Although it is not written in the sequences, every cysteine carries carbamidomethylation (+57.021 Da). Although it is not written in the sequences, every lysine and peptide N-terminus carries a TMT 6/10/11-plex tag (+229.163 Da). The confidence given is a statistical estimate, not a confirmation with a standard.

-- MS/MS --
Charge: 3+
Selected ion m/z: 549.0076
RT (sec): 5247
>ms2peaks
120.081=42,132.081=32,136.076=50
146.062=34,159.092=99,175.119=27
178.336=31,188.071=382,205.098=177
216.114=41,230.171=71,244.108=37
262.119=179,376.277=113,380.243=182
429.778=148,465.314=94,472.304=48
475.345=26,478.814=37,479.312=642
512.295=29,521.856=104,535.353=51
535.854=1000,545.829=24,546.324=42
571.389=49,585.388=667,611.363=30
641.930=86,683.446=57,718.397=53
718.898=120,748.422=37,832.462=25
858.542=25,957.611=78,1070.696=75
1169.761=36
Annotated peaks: b6^2 535.854; b7^2 585.388; b5^2 479.312; b3^2 380.243; y2 262.119; y1 205.098; b4^2 429.778; Imm-W 159.092; b8^2 641.930; b5 957.611; b6 1070.696; whole tag 230.171; b9-H2O^2 683.446; y2-H2O 244.108; b7 1169.761; b4 858.542
Proposed peptides:
#1 KGDVVIVLTGW, probability 99%
Mods: only the fixed ones | Calculated monoisotopic mass: 1644.0016 Da | Bonds covered: 8 of 10 | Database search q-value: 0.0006 | Species: Homo sapiens | Observed mass: 1644.001 Da | Peptide ends: one end was not made by the enzyme | Stretches of unproven order: K1-D3

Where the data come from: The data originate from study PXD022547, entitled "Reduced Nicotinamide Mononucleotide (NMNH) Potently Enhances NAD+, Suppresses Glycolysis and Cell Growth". organism=Homo sapiens. Sample conditions: material: cultured cells. Enzymatic digestion was performed using trypsin. Spectra were acquired by HCD fragmentation; the instrument was Orbitrap Fusion Lumos.